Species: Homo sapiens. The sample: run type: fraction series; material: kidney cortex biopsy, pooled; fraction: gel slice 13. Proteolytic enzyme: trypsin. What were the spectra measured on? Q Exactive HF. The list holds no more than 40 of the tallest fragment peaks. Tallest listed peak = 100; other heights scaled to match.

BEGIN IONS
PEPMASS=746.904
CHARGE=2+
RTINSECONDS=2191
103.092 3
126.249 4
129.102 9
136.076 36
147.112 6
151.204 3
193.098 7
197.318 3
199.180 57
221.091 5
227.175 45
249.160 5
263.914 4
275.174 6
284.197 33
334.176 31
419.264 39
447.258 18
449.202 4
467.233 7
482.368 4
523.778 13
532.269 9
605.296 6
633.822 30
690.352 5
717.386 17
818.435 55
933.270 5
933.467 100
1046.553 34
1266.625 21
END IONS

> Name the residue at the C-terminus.
The residue is lysine (K).

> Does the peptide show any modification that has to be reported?
Modified: yes (deamidation on N6).

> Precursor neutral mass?
1491.793 Da, which is the difference m/z − 1.00728 multiplied by 2.

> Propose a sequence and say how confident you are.
#1 ILGYIN(+0.98)TGKQEGAK (0.99)

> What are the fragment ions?
129.102 -> y1-H2O | 136.076 -> imm(Y) | 147.112 -> y1 | 193.098 -> int(GY-CO) | 199.180 -> a2 | 221.091 -> int(GY) | 227.175 -> b2 | 275.174 -> y3 | 284.197 -> b3 | 334.176 -> int(LGY) | 419.264 -> a4 | 447.258 -> b4 | 449.202 -> int(GYIN(+0.98)) | 467.233 -> y9(2+) | 523.778 -> y10(2+) | 532.269 -> y5 | 633.822 -> y12(2+) | 690.352 -> y13(2+) | 717.386 -> y7 | 818.435 -> y8 | 933.467 -> y9 | 1046.553 -> y10 | 1266.625 -> y12

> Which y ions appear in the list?
y1, y3, y5, y7, y8, y9, y10, y12 and y13.

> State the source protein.
Aldehyde dehydrogenase, mitochondrial (ALDH2, P05091), residues 370 to 383.

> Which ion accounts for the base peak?
m/z 933.467 represents y9, namely the last 9 residues (NTGKQEGAK), charge 1+.

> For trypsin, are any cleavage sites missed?
n = 1; after K9.